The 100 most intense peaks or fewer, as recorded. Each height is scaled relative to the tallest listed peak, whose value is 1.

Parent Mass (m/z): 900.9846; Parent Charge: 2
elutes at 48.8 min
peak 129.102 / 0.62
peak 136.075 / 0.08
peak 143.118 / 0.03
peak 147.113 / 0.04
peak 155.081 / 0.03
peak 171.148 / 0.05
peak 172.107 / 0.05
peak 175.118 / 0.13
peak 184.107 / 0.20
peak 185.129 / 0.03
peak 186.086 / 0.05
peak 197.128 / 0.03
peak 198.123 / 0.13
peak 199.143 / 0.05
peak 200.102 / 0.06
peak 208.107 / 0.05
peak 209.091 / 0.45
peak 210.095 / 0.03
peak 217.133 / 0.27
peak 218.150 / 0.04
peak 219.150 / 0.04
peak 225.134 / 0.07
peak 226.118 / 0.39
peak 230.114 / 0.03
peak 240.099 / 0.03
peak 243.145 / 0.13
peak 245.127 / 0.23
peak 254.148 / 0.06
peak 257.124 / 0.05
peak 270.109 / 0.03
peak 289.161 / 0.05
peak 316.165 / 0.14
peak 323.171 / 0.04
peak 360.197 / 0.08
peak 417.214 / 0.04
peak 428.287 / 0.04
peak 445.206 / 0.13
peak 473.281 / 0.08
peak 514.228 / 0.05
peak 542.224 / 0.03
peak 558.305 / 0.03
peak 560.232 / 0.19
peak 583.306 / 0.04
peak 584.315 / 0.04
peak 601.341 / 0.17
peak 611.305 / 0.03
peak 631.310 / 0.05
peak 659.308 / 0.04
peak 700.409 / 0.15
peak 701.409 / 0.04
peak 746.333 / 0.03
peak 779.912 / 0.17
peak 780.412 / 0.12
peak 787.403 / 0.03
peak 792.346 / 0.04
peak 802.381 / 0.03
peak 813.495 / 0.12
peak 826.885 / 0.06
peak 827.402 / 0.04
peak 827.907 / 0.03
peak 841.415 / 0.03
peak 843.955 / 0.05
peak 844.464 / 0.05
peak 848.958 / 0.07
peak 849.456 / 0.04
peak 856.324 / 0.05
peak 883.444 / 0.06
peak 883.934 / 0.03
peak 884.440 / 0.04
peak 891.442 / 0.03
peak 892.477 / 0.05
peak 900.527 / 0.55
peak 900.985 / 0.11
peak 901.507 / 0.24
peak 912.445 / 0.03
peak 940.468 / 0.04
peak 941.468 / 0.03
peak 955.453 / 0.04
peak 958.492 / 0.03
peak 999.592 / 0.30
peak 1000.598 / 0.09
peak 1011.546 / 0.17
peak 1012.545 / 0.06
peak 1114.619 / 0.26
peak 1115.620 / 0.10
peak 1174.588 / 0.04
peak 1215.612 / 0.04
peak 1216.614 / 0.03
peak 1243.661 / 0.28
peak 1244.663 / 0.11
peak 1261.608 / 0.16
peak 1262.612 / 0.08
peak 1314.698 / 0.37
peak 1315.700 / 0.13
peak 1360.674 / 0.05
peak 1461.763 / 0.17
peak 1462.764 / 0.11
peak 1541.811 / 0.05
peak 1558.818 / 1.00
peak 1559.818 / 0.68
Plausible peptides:
  NKPFAEDVSLVQLANR, high
Modified residues: none | Theoretical neutral mass: 1799.9530 Da | Explained intensity: 59% | Bond coverage: 14 of 15 | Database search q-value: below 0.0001 | Organism: Phaeodactylum tricornutum | Residues the ladder does not order: V8-S9
Matched peaks: y1 (175.118); int LA (185.129); int AN (186.086); int PF-CO (217.133); b2-H2O (225.134); b2-NH3 (226.118); b2 (243.145); int PF (245.127); y2 (289.161); int PFA (316.165); b3-NH3 (323.171); y3 (360.197); int PFAE (445.206); y4 (473.281); b5 (558.305); int PFAED (560.232); y5-NH3 (584.315); y5 (601.341); y6 (700.409); y6 13C (701.409); y14++ (779.912); y14++ 13C (780.412); y7 (813.495); y15++ (843.955); y15++ 13C (844.464); precursor-NH3++ (892.477); precursor++ (900.985); y9 (999.592); y9 13C (1000.598); y10 (1114.619); y10 13C (1115.620); y11 (1243.661); y11 13C (1244.663); y12 (1314.698); y12 13C (1315.700); y13 (1461.763); y13 13C (1462.764); y14 (1558.818); y14 13C (1559.818)

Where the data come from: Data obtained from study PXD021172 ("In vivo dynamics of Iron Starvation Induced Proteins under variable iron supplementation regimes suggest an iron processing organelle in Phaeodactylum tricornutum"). The sample material stems from Phaeodactylum tricornutum. The protease here was trypsin. Instrument: Q Exactive Plus.